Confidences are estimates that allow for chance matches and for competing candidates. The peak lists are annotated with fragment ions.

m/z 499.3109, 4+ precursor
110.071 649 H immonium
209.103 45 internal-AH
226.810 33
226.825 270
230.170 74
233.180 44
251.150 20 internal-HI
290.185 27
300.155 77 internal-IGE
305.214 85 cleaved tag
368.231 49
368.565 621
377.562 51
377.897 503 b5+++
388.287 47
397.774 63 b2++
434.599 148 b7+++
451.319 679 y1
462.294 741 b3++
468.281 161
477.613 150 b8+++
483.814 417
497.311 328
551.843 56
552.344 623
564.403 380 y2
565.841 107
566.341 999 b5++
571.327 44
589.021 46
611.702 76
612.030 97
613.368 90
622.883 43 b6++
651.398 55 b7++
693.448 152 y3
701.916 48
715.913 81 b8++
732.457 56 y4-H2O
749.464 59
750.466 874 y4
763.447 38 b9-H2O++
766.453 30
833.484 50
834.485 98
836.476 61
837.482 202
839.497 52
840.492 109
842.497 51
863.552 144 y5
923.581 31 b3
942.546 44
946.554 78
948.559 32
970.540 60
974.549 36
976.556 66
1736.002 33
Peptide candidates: {"(tmtpro)-K(tmtpro)GEAHIGELK(tmtpro)": "99%"}
PTMs: a TMTpro tag on the N-terminus, a TMTpro tag on K1 and a TMTpro tag on K10
Monoisotopic mass: 1993.2142 Da
Mass error: +0.1 ppm
Cleavages seen: 7 of 9
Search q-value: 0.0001
Source protein: Ribonuclease Y 1 (rny1, Q6MNQ3)
Position in protein: 133-142
Protein's organism: Bdellovibrio bacteriovorus
Order not shown by the fragments: K1-G2, A4-H5

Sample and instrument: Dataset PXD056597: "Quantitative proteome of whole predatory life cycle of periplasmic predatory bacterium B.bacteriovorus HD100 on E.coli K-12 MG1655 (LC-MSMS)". The sample was taken from Bdellovibrio bacteriovorus HD100. Conditions of this sample: strain: HD100 and K-12 MG1655; material: cell pellet; genotype: wild type; medium: Ca/HEPES buffer. The protease here was trypsin. Acquisition instrument: Orbitrap Fusion Lumos.